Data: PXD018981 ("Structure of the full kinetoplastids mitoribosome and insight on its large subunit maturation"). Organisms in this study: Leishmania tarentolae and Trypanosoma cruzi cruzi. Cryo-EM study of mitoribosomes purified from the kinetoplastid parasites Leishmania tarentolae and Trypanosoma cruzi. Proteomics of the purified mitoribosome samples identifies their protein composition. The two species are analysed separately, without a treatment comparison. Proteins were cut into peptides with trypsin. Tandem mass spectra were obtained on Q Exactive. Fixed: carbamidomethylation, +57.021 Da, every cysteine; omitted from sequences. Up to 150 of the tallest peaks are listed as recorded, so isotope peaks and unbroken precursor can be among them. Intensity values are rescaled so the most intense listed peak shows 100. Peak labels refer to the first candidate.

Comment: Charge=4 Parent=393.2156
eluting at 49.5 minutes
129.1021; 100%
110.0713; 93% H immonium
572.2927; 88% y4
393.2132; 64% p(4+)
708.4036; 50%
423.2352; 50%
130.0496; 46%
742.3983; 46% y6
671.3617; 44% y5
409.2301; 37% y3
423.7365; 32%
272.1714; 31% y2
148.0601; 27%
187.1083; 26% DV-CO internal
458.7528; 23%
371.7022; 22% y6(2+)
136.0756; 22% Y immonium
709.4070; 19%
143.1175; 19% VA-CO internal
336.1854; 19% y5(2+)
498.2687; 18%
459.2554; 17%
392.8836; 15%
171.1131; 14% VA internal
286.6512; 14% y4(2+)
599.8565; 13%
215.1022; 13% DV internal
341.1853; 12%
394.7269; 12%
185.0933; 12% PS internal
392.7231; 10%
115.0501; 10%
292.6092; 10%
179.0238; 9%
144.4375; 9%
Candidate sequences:
1. VKTTPSDVAVYHPR | 90%
Mods: none
Theoretical neutral mass: 1568.8311 Da
Explained intensity: 54%
Cleavages seen: 5 of 13
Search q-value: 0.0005
Source protein: Uncharacterized protein (C3747_211g30, A0A2V2VUA8)
Position in protein: 166-179
Taxon: Trypanosoma cruzi
Measured neutral mass: 1568.833 Da